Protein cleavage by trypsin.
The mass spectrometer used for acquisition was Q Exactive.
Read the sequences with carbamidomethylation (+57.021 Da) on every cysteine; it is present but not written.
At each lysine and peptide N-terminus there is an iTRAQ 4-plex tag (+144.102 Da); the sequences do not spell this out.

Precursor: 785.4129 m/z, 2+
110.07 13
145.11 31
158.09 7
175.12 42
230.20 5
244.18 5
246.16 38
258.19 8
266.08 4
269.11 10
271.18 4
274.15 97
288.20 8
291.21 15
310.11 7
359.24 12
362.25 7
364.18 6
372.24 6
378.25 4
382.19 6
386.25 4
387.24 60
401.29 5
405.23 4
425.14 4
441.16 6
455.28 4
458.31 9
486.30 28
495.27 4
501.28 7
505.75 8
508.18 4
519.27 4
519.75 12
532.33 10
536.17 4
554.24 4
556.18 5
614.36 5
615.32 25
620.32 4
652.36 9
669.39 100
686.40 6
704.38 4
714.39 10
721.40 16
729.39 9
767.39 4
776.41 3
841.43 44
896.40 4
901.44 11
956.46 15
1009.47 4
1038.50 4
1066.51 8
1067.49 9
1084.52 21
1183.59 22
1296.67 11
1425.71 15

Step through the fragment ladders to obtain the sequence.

The neutral mass of the precursor (m/z 785.4129, 2+) is 1568.811 Da.

The y ions, taken from the C-terminus, build up from water plus a proton (19.018):
y1 175.12: +156.10 = R
y2 288.20: +113.08 = L/I
y3 401.29: +113.09 = L/I
y4 532.33: +131.04 = M
y5 669.39: +137.06 = H
y7 841.43: +172.04 = possibly D + G
y8 956.46: +115.03 = D
y9 1084.52: +128.06 = Q
y10 1183.59: +99.07 = V
y11 1296.67: +113.08 = L/I
Difference between MH+ and the last y ion: 273.15 = E with the terminal +144.10

b ions in order from the N-terminus, measured from a proton (1.007):
b1 274.15: +273.14 = E with the terminal +144.10
b2 387.24: +113.09 = L/I
b3 486.30: +99.06 = V
b4 614.36: +128.06 = Q
b5 729.39: +115.03 = D
b7 901.44: +172.05 = possibly D + G
b8 1038.50: +137.06 = H

Partial sequence: ELVQD(172.05 Da)HMLLR. I and L are not distinguished.

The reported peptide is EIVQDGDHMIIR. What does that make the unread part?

172.05: GD, 172.048 by calculation
Calculated mass 1568.810 Da; observed 1568.811 Da.

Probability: 99%
Peak identities: 110.07 [imm(H)], 145.11 [cleaved tag], 158.09 [y1-17], 175.12 [y1], 246.16 [a1], 269.11 [int HM], 271.18 [y2-17], 274.15 [b1], 288.20 [y2], 310.11 [int GDH], 359.24 [a2], 382.19 [int HMI], 387.24 [b2], 401.29 [y3], 425.14 [int DGDH], 441.16 [int GDHM], 458.31 [a3], 486.30 [b3], 495.27 [int HMII], 519.75 [b8(2+)], 532.33 [y4], 614.36 [b4], 652.36 [y5-17], 669.39 [y5], 729.39 [b5], 767.39 [y6-17], 776.41 [parent-18(2+)], 841.43 [y7], 901.44 [b7], 956.46 [y8], 1038.50 [b8], 1066.51 [y9-18], 1067.49 [y9-17], 1084.52 [y9], 1183.59 [y10], 1296.67 [y11]